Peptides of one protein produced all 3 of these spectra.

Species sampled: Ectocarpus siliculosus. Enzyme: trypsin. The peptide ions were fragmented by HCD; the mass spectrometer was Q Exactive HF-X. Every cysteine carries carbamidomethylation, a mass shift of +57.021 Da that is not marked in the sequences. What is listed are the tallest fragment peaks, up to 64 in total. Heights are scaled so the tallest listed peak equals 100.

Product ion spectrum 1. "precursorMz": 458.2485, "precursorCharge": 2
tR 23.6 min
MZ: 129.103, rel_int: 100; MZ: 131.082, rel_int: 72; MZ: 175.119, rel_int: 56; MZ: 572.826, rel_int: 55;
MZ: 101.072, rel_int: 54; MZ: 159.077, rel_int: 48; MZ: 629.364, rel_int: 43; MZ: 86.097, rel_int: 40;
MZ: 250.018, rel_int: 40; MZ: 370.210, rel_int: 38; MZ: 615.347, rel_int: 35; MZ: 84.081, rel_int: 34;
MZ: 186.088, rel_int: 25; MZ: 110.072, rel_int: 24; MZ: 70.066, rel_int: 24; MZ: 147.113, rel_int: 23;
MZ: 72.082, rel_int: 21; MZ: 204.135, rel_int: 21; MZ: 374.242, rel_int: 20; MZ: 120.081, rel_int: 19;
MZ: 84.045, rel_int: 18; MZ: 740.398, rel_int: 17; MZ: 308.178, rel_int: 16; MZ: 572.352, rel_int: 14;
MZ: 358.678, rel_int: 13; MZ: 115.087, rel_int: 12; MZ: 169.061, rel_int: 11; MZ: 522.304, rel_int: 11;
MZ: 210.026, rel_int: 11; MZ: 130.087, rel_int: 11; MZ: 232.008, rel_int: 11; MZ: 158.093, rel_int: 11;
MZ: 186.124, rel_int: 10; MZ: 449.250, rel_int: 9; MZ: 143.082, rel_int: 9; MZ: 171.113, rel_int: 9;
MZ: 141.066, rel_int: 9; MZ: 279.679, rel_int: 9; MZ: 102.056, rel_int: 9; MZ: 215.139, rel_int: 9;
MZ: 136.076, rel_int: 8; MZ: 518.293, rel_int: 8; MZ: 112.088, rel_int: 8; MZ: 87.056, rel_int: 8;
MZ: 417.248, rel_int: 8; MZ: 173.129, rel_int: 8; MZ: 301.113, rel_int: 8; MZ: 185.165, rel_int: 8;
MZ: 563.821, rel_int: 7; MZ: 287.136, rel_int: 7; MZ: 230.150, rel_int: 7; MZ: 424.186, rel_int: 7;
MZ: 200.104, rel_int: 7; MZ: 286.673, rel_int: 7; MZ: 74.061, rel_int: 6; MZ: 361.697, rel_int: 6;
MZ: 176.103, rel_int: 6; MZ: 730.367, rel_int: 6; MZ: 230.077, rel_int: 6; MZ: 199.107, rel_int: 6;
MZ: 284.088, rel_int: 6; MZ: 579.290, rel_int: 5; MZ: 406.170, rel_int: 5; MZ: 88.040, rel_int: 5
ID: SAQGPTGLGK
Reliability: 99%
Peak identities:
- immonium P, 70.066
- immonium T, 74.061
- immonium Q-NH3, 84.045
- immonium K-NH3, 84.081
- immonium L/I, 86.097
- immonium Q, 101.072
- y1-H2O, 129.103
- y1-NH3, 130.087
- a2, 131.082
- b2-H2O, 141.066
- y1, 147.113
- b2, 159.077
- y2-H2O, 186.124
- y2, 204.135
- y6 2+, 286.673
- b3, 287.136
- y8-H2O 2+, 370.210
- y4, 374.242
- b5-NH3, 424.186
- y7, 629.364
- y8-NH3, 740.398

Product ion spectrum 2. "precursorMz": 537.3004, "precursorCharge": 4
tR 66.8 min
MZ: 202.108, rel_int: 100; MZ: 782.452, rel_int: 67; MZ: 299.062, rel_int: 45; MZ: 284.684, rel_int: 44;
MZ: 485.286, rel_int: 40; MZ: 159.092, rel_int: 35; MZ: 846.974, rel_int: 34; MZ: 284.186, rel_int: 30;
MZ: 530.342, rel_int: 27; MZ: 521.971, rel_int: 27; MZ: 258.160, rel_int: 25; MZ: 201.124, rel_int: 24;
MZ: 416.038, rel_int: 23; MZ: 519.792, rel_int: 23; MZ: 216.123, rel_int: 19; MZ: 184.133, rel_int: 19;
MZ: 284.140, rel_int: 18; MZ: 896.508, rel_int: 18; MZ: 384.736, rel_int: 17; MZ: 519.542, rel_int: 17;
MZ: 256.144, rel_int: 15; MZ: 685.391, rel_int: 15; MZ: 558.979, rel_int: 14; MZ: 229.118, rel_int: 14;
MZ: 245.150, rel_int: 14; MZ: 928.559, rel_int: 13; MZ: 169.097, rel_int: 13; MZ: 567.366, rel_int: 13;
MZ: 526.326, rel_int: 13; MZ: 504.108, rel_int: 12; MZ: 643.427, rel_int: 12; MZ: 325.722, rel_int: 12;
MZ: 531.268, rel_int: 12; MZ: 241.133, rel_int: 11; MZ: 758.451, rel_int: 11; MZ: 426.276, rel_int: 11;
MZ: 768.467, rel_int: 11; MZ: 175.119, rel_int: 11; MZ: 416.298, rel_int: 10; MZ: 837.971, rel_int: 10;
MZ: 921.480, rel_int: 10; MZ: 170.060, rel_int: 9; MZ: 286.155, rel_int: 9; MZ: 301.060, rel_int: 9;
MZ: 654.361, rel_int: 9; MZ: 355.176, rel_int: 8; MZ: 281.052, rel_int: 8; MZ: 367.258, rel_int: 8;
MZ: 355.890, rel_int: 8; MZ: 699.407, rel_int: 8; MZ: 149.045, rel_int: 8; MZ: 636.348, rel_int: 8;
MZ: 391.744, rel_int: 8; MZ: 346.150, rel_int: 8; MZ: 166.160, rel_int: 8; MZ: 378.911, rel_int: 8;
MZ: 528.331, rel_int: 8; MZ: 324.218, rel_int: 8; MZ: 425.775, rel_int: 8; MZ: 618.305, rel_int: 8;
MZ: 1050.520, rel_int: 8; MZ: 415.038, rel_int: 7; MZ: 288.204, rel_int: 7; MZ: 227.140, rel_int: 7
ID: APWVEPLRGPN(deam)GLDINKIR
Reliability: 90%
Peak identities:
- immonium W, 159.092
- b2, 169.097
- y1, 175.119
- y2, 288.204
- b3, 355.176
- y3, 416.298
- y18 4+, 519.542
- y18 4+ 13C, 519.792
- y14 3+, 521.971
- y4, 530.342
- internal PLRGPN(deam), 636.348
- y5, 643.427
- y6, 758.451
- y14 2+, 782.452
- y15-H2O 2+, 837.971
- y15 2+, 846.974
- y16 2+, 896.508
- b17-NH3 2+, 921.480
- y8, 928.559

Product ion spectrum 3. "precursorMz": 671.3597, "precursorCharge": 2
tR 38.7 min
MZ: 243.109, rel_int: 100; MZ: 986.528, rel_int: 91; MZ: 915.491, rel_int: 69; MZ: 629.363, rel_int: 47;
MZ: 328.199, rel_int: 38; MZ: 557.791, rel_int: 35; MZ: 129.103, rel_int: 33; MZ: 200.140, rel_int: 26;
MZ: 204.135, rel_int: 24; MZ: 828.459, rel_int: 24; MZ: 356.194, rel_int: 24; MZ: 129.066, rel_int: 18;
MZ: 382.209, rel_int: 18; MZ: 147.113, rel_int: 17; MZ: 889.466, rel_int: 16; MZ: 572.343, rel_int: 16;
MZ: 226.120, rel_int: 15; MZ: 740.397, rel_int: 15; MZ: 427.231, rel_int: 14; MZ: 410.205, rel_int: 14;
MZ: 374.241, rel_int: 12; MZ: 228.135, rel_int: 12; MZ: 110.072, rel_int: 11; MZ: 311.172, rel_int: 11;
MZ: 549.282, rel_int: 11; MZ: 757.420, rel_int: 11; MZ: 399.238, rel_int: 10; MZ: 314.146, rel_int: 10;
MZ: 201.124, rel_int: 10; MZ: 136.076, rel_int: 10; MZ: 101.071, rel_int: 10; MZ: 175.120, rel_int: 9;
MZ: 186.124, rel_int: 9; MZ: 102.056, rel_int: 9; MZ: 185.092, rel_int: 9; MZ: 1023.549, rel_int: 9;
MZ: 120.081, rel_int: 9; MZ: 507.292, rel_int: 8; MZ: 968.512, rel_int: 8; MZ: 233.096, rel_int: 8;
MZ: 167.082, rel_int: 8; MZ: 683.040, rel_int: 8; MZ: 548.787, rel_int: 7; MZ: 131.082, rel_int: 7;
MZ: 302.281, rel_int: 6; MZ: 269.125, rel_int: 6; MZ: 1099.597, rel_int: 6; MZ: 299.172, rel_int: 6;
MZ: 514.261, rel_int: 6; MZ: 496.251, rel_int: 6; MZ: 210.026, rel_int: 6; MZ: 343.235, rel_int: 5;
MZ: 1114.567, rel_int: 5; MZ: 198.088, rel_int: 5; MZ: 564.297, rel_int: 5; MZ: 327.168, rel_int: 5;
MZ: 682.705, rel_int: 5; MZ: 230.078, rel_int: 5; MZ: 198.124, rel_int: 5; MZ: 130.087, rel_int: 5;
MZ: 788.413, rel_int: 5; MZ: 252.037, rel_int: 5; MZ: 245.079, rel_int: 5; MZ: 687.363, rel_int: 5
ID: GANIASAQGPTGLGK
Reliability: 99%
Peak identities:
- a2, 101.071
- b2, 129.066
- y1-H2O, 129.103
- y1-NH3, 130.087
- y1, 147.113
- y2-H2O, 186.124
- internal NI-CO, 200.140
- y2, 204.135
- internal NI, 228.135
- b3, 243.109
- internal ANI, 299.172
- a4, 328.199
- b4, 356.194
- y4, 374.241
- a5, 399.238
- b5-NH3, 410.205
- b5, 427.231
- b6-H2O, 496.251
- b6, 514.261
- y6, 572.343
- y7, 629.363
- y8-NH3, 740.397
- y8, 757.420
- y9, 828.459
- y10, 915.491
- y11-H2O, 968.512
- y11, 986.528

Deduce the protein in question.
Photosystem II CP43 reaction center protein (psbC, D1J6Z5).

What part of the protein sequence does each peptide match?
GANIASAQGPTGLGK (326-340), SAQGPTGLGK (331-340), APWVEPLRGPNGLDINKIR (364-382).

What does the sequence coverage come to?
Sequence coverage is 7% (34 of 474 residues).